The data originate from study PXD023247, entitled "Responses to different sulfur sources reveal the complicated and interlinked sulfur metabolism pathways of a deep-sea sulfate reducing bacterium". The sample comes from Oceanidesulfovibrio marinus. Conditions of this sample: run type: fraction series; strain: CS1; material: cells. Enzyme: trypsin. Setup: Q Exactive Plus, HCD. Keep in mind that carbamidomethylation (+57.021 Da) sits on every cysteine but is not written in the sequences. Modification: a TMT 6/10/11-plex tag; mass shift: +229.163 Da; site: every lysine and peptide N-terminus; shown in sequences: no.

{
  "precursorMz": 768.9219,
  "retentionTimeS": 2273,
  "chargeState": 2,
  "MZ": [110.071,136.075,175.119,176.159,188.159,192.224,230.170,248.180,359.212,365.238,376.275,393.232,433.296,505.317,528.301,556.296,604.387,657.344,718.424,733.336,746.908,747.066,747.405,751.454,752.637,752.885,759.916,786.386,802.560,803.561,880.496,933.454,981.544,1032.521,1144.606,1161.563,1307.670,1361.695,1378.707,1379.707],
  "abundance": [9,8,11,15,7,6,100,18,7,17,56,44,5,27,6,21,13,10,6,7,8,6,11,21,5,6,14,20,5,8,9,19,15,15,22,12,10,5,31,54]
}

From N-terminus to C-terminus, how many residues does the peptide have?
Residues: 8.

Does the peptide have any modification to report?
No, there is none to report.

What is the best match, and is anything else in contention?
1) YYTEFVEK [very high, 99%]

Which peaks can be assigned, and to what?
136.075	immonium Y
230.170	tag ion
365.238	a1
376.275	y1
393.232	b1
505.317	y2
528.301	a2
556.296	b2
604.387	y3
657.344	b3
751.454	y4
759.916	prec-H2O^2+
786.386	b4
880.496	y5
933.454	b5
981.544	y6
1032.521	b6
1144.606	y7
1161.563	b7